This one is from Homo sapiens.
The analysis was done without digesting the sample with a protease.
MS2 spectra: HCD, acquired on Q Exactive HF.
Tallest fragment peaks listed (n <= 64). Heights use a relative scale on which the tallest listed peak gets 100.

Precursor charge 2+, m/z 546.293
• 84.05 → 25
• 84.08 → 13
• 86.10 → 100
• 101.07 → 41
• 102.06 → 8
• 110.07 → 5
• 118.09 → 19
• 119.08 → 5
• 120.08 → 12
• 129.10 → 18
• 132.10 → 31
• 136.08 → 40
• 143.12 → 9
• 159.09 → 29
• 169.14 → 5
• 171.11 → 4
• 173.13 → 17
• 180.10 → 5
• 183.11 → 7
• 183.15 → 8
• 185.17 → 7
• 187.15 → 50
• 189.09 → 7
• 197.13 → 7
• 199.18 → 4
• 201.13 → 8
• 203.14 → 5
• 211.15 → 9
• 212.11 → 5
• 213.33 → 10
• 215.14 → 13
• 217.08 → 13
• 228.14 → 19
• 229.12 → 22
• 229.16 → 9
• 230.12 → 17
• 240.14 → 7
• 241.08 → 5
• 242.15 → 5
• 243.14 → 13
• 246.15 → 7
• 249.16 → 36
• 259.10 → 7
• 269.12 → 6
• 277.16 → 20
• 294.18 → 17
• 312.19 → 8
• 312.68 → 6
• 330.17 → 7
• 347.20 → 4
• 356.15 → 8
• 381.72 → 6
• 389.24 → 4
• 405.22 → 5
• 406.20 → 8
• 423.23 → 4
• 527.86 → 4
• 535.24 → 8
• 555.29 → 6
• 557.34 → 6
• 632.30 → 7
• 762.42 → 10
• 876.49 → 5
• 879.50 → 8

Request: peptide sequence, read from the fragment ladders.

The neutral mass of the precursor (m/z 546.293, 2+) is 1090.571 Da.

y series read C-terminus first; origin at water plus a proton (19.018):
y1 118.09: +99.07 = V
y2 246.15: +128.06 = Q
y3 347.20: +101.05 = T
y5 557.34: +210.14 = a gap consistent with L/I + P
Mass difference, last y ion to MH+: 534.24 = a gap that this step does not resolve

b series | from N-terminus | start H+ (1.007):
b2 277.16: +276.15 = a gap consistent with L/I + Y
b3 406.20: +129.04 = E
b4 535.24: +129.04 = E
b5 632.30: +97.06 = P

Between the cleavages of b 632.30 and y 347.20, by the precursor mass: 113.09 = L/I

The steps fix {276.15}EEPLTQV, where a mass stands for residues that they leave open. L is written for L/I.

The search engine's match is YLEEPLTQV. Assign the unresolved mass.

Gap 276.15 -> YL (276.147)
Calculated mass 1090.555 Da; observed 1090.571 Da.

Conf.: high, 99%
Matched peaks: 118.09 [y1] | 246.15 [y2] | 347.20 [y3] | 557.34 [y5] | 277.16 [b2] | 406.20 [b3] | 535.24 [b4] | 632.30 [b5] | 228.14 [y2-H2O] | 229.12 [y2-NH3] | 330.17 [y3-NH3] | 249.16 [a2] | 294.18 [internal-PLT-H2O] | 312.19 [internal-PLT] | 356.15 [internal-EEP] | 84.05 [imm. E-H2O] | 86.10 [imm. L/I] | 101.07 [imm. Q] | 102.06 [imm. E] | 136.08 [imm. Y]